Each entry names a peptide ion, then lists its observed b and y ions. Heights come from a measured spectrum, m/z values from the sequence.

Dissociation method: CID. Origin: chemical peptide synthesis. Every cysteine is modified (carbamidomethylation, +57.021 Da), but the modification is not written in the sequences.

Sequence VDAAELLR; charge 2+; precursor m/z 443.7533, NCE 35
175.119(8)[y1] 215.103(43)[b2] 286.140(20)[b3] 288.203(13)[y2] 301.187(4)[y5++] 336.706(4)[y6++] 357.177(16)[b4] 394.219(2)[y7++]
401.287(28)[y3] 486.219(10)[b5] 530.330(66)[y4] 599.304(7)[b6] 601.367(38)[y5] 672.404(100)[y6] 712.388(12)[b7] 787.431(17)[y7]

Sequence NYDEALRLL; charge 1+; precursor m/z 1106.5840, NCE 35
401.287(2)[y3] 514.371(3)[y4] 585.408(26)[y5] 593.220(4)[b5] 706.304(5)[b6] 714.451(100)[y6] 829.478(11)[y7] 862.405(38)[b7]
975.489(19)[b8] 992.541(7)[y8]

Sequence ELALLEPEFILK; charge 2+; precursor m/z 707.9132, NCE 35
243.134(6)[b2] 260.197(3)[y2] 314.171(13)[b3] 373.281(3)[y3] 427.255(16)[b4] 494.789(4)[y8++] 520.349(4)[y4] 540.339(18)[b5]
551.331(3)[y9++] 586.850(5)[y10++] 643.392(1)[y11++] 649.392(1)[y5] 669.382(25)[b6] 746.445(96)[y6] 875.487(100)[y7] 895.477(1)[b8]
988.571(85)[y8] 1042.546(2)[b9] 1101.655(18)[y9] 1155.630(5)[b10] 1172.693(12)[y10] 1268.714(5)[b11]

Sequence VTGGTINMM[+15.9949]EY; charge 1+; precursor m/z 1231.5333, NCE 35
458.159(22)[y3] 529.298(9)[b6] 589.200(16)[y4] 643.341(21)[b7] 703.243(69)[y5] 774.381(39)[b8] 816.327(19)[y6] 917.374(9)[y7]
921.417(28)[b9] 974.396(13)[y8] 1031.417(100)[y9] 1050.459(90)[b10] 1132.465(22)[y10]

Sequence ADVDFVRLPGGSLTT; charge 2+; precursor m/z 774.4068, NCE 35
334.197(1)[y3] 401.167(2)[b4] 478.251(1)[y5] 548.235(7)[b5] 564.296(2)[b11++] 607.812(4)[b12++] 632.325(85)[y7] 647.304(12)[b6]
664.354(20)[b13++] 681.375(4)[y13++] 714.878(100)[b14++] 738.888(2)[y14++] 745.409(20)[y8] 803.405(17)[b7] 901.510(31)[y9] 916.489(99)[b8]
1000.579(13)[y10] 1013.541(3)[b9] 1070.563(6)[b10] 1127.584(5)[b11] 1147.647(5)[y11] 1214.616(7)[b12] 1262.674(3)[y12] 1327.700(13)[b13]

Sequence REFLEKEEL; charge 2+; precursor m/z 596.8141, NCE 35
259.645(6)[y4++] 261.145(3)[y2] 286.151(6)[b2] 324.166(1)[y5++] 390.187(3)[y3] 402.224(4)[b6++] 433.219(11)[b3] 466.745(46)[b7++]
518.282(27)[y4] 531.267(95)[b8++] 546.303(40)[b4] 647.325(10)[y5] 675.346(100)[b5] 760.409(2)[y6] 803.441(68)[b6] 907.477(3)[y7]
932.484(30)[b7] 1036.520(1)[y8]

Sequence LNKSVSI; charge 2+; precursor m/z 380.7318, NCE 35
132.102(28)[y1] 219.134(55)[y2] 228.134(42)[b2] 267.168(4)[y5++] 315.184(15)[b6++] 318.202(4)[y3] 324.190(12)[y6++] 356.229(6)[b3]
405.234(6)[y4] 443.261(4)[b4] 533.329(100)[y5] 542.330(35)[b5] 629.362(56)[b6] 647.372(62)[y6]

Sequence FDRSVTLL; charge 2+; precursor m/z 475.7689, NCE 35
245.186(29)[y2] 263.103(4)[b2] 344.721(7)[y6++] 346.234(12)[y3] 353.680(3)[b6++] 410.222(71)[b7++] 419.204(10)[b3] 445.302(3)[y4]
506.236(3)[b4] 532.334(3)[y5] 605.304(35)[b5] 688.435(13)[y6] 706.352(54)[b6] 803.462(1)[y7] 819.436(100)[b7]

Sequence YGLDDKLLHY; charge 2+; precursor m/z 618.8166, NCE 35
182.081(2)[y1] 221.092(9)[b2] 319.140(27)[y2] 334.176(5)[b3] 337.205(2)[y5++] 394.719(5)[y6++] 403.208(1)[b7++] 432.224(8)[y3]
449.203(17)[b4] 452.232(4)[y7++] 508.774(20)[y8++] 528.280(100)[b9++] 537.285(78)[y9++] 545.308(7)[y4] 564.230(10)[b5] 673.403(14)[y5]
692.325(5)[b6] 788.430(17)[y6] 805.409(6)[b7] 903.457(19)[y7] 918.493(37)[b8] 1016.541(4)[y8] 1055.552(7)[b9] 1073.563(4)[y9]

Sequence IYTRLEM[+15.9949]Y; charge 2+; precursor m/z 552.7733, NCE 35
182.081(9)[y1] 277.155(28)[b2] 329.117(31)[y2] 364.176(1)[y5++] 378.202(7)[b3] 388.719(2)[b6++] 414.700(3)[y6++] 458.159(8)[y3]
462.236(91)[b7++] 496.231(19)[y7++] 534.303(59)[b4] 571.243(7)[y4] 647.388(29)[b5] 727.344(10)[y5] 776.430(49)[b6] 828.392(100)[y6]
923.466(31)[b7] 991.455(11)[y7]